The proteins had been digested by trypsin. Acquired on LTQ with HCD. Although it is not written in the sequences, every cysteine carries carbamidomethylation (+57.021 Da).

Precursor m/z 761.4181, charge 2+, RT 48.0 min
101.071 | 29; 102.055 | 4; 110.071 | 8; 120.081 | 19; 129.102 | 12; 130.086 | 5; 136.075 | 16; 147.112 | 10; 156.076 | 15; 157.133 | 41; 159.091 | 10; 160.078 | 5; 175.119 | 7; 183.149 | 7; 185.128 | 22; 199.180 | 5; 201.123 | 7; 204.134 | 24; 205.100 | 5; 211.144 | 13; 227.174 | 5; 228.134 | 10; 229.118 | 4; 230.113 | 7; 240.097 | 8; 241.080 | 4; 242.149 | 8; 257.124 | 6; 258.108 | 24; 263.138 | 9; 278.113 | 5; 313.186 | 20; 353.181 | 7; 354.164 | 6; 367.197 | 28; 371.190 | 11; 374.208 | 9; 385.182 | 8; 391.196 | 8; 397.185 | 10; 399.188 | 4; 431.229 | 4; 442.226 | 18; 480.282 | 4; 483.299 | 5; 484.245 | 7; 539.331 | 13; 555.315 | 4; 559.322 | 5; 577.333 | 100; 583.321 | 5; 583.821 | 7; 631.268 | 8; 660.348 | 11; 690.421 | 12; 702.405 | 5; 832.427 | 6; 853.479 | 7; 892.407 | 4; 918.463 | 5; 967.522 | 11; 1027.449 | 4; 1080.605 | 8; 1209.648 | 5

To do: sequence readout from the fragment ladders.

Precursor neutral mass is 1520.822 Da (m/z 761.4181, charge state 2+).

y ions: C-terminus first, starting mass water plus a proton (19.018):
y1 147.112: +128.094 = K
y2 204.134: +57.022 = G
y3 367.197: +163.063 = Y
y4 480.282: +113.085 = L/I
y5 577.333: +97.051 = P
y6 690.421: +113.088 = L/I
y7 853.479: +163.058 = Y
y8 967.522: +114.043 = N
y9 1080.605: +113.083 = L/I
y10 1209.648: +129.043 = E
Remaining mass between the last y ion and MH+: 312.18 = unidentified residues

Stepping through the b ions from the N-terminus, beginning from a proton (1.007):
b2 185.128: +184.121 = tentatively A + L/I, order unknown
b3 313.186: +128.058 = Q
b4 442.226: +129.040 = E
b5 555.315: +113.089 = L/I
b7 832.427: +277.112 = tentatively N + Y, order unknown

Putting the steps together: [184.121]QELNYLPLYGK. This is not a full sequence. L is written for L/I.

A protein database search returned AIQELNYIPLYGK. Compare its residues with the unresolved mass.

AI weighs 184.121, for the gap of 184.121.
Peptide mass: 1520.824 Da (calculated).

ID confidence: confident
Ion assignments: [(101.071, "Imm-Q"), (102.055, "Imm-E"), (129.102, "y1-H2O"), (130.086, "y1-NH3"), (136.075, "Imm-Y"), (147.112, "y1"), (157.133, "a2"), (183.149, "internal IP-CO"), (185.128, "b2"), (204.134, "y2"), (211.144, "internal IP"), (228.134, "internal LN"), (230.113, "internal QE-CO"), (240.097, "internal QE-H2O"), (242.149, "internal IQ"), (258.108, "internal QE"), (278.113, "internal NY"), (313.186, "b3"), (353.181, "internal IQE-H2O"), (367.197, "y3"), (371.190, "internal IQE"), (374.208, "internal YIP"), (391.196, "internal LNY"), (431.229, "internal PLYG"), (442.226, "b4"), (480.282, "y4"), (555.315, "b5"), (577.333, "y5"), (660.348, "y11-H2O++"), (690.421, "y6"), (832.427, "b7"), (853.479, "y7"), (967.522, "y8"), (1080.605, "y9"), (1209.648, "y10")]